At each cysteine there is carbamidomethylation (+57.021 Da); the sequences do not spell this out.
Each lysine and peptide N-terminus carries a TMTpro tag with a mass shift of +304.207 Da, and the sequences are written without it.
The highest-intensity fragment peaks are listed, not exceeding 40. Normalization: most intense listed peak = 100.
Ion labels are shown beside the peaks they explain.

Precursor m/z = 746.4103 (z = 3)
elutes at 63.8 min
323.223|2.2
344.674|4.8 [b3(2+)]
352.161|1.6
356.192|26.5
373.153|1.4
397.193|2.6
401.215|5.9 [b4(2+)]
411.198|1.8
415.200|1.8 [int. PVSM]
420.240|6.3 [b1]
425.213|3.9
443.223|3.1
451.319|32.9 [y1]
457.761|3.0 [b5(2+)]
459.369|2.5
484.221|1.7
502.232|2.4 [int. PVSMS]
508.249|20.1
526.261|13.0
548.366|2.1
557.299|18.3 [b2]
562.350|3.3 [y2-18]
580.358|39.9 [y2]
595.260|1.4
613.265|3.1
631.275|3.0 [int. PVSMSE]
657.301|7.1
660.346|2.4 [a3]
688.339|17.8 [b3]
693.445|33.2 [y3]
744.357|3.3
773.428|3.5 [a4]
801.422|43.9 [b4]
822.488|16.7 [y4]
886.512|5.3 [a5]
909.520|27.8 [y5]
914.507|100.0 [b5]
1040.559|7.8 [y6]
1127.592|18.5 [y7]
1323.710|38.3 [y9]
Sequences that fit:
  DHMLIPVSMSELEK (confidence 99%)
Calculated monoisotopic mass: 2236.2093 Da
Error: -0.1 ppm
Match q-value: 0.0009
From protein: N(G),N(G)-dimethylarginine dimethylaminohydrolase 1 (DDAH1, O94760)
Taxon: Homo sapiens

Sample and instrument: Species sampled: Homo sapiens. The sample: run type: fraction series; extract: whole proteome (no phospho-enrichment); tmt channels: vehicle (DMSO) or ALK inhibitor (AL1), monoculture or coculture with fibroblasts, 4 replicates each; fraction: 15. The peptides come from proteins digested with trypsin. MS used: Q Exactive.